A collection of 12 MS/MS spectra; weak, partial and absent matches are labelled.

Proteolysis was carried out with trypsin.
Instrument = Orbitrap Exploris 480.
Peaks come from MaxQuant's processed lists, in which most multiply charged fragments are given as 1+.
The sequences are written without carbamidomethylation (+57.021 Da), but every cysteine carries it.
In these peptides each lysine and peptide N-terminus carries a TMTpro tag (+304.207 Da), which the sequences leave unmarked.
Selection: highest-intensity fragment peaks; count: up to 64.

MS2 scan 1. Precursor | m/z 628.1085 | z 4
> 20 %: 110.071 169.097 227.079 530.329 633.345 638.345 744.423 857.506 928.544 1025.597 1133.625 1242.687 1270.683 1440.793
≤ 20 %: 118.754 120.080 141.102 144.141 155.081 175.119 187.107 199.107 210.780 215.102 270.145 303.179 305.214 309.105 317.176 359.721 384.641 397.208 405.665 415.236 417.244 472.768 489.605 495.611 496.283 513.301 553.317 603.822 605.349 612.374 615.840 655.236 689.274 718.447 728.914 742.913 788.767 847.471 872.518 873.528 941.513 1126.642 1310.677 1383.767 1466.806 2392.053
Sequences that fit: unknown

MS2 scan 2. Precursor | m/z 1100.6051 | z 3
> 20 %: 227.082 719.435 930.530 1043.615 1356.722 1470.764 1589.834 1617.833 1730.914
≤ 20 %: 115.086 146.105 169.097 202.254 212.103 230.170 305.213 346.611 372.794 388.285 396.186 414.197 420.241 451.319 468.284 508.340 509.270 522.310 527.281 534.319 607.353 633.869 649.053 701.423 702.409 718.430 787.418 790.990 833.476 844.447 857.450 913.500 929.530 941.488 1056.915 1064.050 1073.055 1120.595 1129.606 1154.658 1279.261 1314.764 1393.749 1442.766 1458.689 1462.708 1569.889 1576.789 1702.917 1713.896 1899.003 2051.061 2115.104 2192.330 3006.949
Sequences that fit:
1) DKTNASDSFLPAQ[Deamidated]GTILPNPNGK isolated at M+1 | uncertain, 45%
2) DKTNASDSFLPAQGTILPNPNGK isolated at M+2 | uncertain, 40%
Labelled peaks (first sequence): 305.213 = whole tag; 420.241 = b1+; 451.319 = y1+; 508.340 = y2+; 522.310 = y7++; 534.319 = b4++; 701.423 = y4-H2O+; 702.409 = y4-NH3+; 719.435 = y4+; 833.476 = y5+; 913.500 = y6-NH3+; 930.530 = y6+; 1043.615 = y7+; 1314.764 = y10+

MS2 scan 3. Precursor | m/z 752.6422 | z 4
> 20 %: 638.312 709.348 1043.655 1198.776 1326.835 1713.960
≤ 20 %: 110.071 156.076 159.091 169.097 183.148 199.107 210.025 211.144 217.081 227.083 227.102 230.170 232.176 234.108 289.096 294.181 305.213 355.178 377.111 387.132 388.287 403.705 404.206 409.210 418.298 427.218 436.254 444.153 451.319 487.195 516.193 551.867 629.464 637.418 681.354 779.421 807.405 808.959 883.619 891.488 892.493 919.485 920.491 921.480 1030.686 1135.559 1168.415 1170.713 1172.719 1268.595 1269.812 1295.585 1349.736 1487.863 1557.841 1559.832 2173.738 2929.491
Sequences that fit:
1) MSDAPLTDCPACN[Deamidated]APAFKK | probable, 85%
2) MSDAPLTDCPACNAPAFKK isolated at M+1 | outside chance, 5%
Chemical formula: C112[13C]21H214N26[15N]6O39S3 | Precursor error: -1.3 ppm | Residues whose order the peaks leave open: S2-D3, P5-L6, T7-D8, P10-N13, P15-A16
Labelled peaks (first sequence): 169.097 = internal AP; 183.148 = internal PL-CO; 211.144 = internal PL; 217.081 = internal TD; 305.213 = whole tag; 377.111 = internal TDC; 427.218 = internal PLTD; 436.254 = b1+; 444.153 = internal DCPA; 451.319 = y1+; 638.312 = b3+; 681.354 = a4+; 709.348 = b4+; 883.619 = y2+; 891.488 = a6+; 919.485 = b6+; 920.491 = b6+ iso1; 1030.686 = y3+; 1135.559 = b8+; 1198.776 = y5+; 1269.812 = y6+; 1295.585 = b9+

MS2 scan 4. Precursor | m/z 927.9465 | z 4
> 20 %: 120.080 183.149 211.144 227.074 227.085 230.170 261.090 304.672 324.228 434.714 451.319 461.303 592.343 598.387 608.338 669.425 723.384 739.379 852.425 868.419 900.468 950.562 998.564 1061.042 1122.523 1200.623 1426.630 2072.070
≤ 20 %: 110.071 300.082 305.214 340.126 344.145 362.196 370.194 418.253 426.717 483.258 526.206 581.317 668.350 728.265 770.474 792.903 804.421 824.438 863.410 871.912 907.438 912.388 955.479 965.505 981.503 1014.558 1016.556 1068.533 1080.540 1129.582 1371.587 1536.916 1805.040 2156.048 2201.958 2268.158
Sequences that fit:
1) GVMMEIEDCAFPLLAGMEAHADPM[Oxidation]TAFK isolated at M+2 | probable, 90%
2) GVMMEIEDCAFPLLAGMEAHADP[Oxidation]MTAFK isolated at M+2 | outside chance, 5%
Chemical formula: C150[13C]14H258N34[15N]4O48S5 | Residues whose order the peaks leave open: G1-V2, E7-L13, L14-A15, G16-H20, P23-M24
Labelled peaks (first sequence): 110.071 = Imm-H; 120.080 = Imm-F; 183.149 = internal PL-CO; 211.144 = internal PL; 261.090 = internal ME; 305.214 = whole tag; 324.228 = internal PLL; 451.319 = y1+; 461.303 = b2+; 592.343 = b3+; 598.387 = y2+; 669.425 = y3+; 723.384 = b4+; 770.474 = y4+; 852.425 = b5+; 863.410 = y13++; 950.562 = y6-CH4SO+; 955.479 = y15++; 965.505 = b6+; 1014.558 = y6+; 1129.582 = y7+; 1200.623 = y8+

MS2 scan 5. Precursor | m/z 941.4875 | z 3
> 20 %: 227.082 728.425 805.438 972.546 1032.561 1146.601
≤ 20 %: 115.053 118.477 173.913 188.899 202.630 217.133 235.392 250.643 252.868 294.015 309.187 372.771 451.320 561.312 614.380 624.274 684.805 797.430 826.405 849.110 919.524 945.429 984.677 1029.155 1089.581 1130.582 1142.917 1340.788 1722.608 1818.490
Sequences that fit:
1) TGQVN[Deamidated]INGGPFNM[Oxidation]QAPFGGYK | favoured, 70%
2) TGQ[Deamidated]VNINGGPFNM[Oxidation]QAPFGGYK | outside chance, 15%
Labelled peaks (first sequence): 451.320 = y1+; 614.380 = y2+; 728.425 = y4+; 805.438 = b5+; 972.546 = y6+; 1032.561 = b7+; 1089.581 = b8+; 1146.601 = b9+

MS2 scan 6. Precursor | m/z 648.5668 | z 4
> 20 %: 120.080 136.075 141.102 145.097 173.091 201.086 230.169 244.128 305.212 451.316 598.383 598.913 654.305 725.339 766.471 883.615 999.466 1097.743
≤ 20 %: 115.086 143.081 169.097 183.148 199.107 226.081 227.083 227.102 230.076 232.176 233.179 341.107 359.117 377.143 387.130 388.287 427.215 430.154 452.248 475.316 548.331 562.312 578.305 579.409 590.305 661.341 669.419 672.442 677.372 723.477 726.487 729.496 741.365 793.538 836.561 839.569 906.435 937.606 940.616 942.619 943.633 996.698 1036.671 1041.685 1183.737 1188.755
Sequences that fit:
1) M[Oxidation]SDAPLTDCPACN[Deamidated]APAFK | favoured, 75%
2) M[Oxidation]SDAPLTDCPACNAPAFK isolated at M+1 | outside chance, 10%
Labelled peaks (first sequence): 120.080 = Imm-F; 305.212 = whole tag; 427.215 = internal PLTD; 451.316 = y1+; 452.248 = b1+; 590.305 = b3-CH4SO+; 598.383 = y2+; 654.305 = b3+; 661.341 = b4-CH4SO+; 669.419 = y3+; 725.339 = b4+; 766.471 = y4+

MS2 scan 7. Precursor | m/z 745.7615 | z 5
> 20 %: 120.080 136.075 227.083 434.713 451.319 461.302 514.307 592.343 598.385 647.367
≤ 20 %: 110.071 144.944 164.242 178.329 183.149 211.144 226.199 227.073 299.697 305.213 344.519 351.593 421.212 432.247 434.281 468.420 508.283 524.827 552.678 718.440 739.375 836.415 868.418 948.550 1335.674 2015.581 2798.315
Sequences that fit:
1) GVMM[Oxidation]EIEDCAFPLLAGMQAHSDPMTAFK isolated at M+3 | outside chance, 35%
2) GVMM[Oxidation]EIEDCAFPLLAGMQ[Deamidated]AHSDPMTAFK isolated at M+2 | outside chance, 25%
Labelled peaks (first sequence): 110.071 = Imm-H; 120.080 = Imm-F; 299.697 = y2++; 305.213 = whole tag; 451.319 = y1+; 461.302 = b2+; 592.343 = b3+; 598.385 = y2+; 739.375 = b4+; 868.418 = b5+

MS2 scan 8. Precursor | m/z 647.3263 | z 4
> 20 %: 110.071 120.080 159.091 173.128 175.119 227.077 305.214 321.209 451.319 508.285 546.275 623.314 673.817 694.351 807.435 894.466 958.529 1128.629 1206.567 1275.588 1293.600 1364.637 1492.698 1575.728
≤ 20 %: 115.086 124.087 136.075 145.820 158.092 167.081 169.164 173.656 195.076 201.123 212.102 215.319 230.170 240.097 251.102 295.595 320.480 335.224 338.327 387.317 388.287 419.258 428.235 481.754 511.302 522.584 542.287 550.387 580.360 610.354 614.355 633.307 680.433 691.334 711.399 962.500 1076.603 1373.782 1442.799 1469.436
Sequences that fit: no reliable match

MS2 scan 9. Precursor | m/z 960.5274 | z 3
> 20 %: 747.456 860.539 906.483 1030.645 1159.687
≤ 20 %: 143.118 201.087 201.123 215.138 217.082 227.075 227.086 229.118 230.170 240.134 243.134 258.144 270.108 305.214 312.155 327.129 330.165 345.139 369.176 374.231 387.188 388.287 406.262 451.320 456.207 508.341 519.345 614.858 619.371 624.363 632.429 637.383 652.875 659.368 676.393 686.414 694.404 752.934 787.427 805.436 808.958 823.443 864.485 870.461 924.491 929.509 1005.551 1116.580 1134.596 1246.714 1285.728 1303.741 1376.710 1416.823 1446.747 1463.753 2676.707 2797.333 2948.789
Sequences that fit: not identified

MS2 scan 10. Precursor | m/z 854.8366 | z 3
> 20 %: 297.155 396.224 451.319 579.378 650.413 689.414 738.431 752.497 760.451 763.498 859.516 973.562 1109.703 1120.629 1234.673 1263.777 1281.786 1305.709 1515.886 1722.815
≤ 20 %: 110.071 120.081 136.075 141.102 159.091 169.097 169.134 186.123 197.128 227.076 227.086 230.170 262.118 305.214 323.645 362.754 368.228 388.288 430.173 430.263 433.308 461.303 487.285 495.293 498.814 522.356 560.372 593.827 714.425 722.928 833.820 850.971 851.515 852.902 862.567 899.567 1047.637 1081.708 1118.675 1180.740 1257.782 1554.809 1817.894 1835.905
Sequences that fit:
1) GVVEAVNFNAPAQVVIAGAK | secure, 99%
Chemical formula: C104[13C]14H194N26[15N]4O32 | Precursor error: +2.1 ppm | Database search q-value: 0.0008 | Termini: one end was not made by the enzyme | Residues whose order the peaks leave open: G1-V2, P11-V14
Labelled peaks: 120.081 = Imm-F; 141.102 = internal AP-CO; 169.097 = internal AP; 262.118 = internal NF; 297.155 = internal PAQ; 305.214 = whole tag; 396.224 = internal PAQV; 433.308 = a2+; 451.319 = y1+; 461.303 = b2+; 495.293 = internal PAQVV; 522.356 = y2+; 560.372 = b3+; 579.378 = y3+; 650.413 = y4+; 689.414 = b4+; 760.451 = b5+; 763.498 = y5+; 859.516 = b6+; 862.567 = y6+; 973.562 = b7+; 1120.629 = b8+; 1234.673 = b9+; 1257.782 = y10+; 1305.709 = b10+

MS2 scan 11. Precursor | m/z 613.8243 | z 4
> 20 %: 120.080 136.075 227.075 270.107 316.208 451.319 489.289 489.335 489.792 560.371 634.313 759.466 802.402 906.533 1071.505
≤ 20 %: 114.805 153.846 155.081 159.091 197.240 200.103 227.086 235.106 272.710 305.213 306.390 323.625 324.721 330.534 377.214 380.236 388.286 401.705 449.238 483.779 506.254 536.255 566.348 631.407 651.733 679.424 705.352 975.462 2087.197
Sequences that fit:
1) ALAAQFAAAYVPGDPAQESTR[Methyl] | uncertain, 55%
2) ALAAQFAAAYVPGDPAQE[Methyl]STR | outside chance, 30%
Labelled peaks (first sequence): 120.080 = Imm-F; 136.075 = Imm-Y; 155.081 = internal PG; 200.103 = internal AQ; 235.106 = internal AY; 270.107 = internal PGD; 305.213 = whole tag; 377.214 = y3+; 401.705 = y7++; 489.335 = b2+; 506.254 = y4+; 536.255 = y10++; 560.371 = b3+; 631.407 = b4+; 634.313 = y5+; 705.352 = y6+; 759.466 = b5+; 802.402 = y7+; 906.533 = b6+; 1071.505 = y10+

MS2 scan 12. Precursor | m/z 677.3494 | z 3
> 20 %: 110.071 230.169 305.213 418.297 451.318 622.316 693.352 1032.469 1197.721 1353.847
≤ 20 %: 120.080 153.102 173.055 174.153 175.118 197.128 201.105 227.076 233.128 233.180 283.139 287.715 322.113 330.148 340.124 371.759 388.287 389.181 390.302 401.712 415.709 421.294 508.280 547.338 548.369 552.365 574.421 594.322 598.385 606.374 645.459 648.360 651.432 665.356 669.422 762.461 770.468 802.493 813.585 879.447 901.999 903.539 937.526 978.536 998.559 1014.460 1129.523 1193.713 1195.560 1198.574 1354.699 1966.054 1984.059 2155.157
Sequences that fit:
1) GMEAH[Oxidation]ADPMTAFK | secure, 98%
Chemical formula: C76[13C]14H142N18[15N]4O26S2 | Precursor error: +0.3 ppm | Termini: one end was not made by the enzyme | Residues whose order the peaks leave open: G1-E3, H5-D7
Labelled peaks: 110.071 = Imm-H; 120.080 = Imm-F; 305.213 = whole tag; 330.148 = internal PMT; 340.124 = internal H[Oxidation]AD; 451.318 = y1+; 594.322 = a3+; 598.385 = y2+; 622.316 = b3+; 665.356 = a4+; 669.422 = y3+; 693.352 = b4+; 770.468 = y4+; 998.559 = y6+; 1014.460 = b7-H2O+; 1032.469 = b7+; 1129.523 = b8+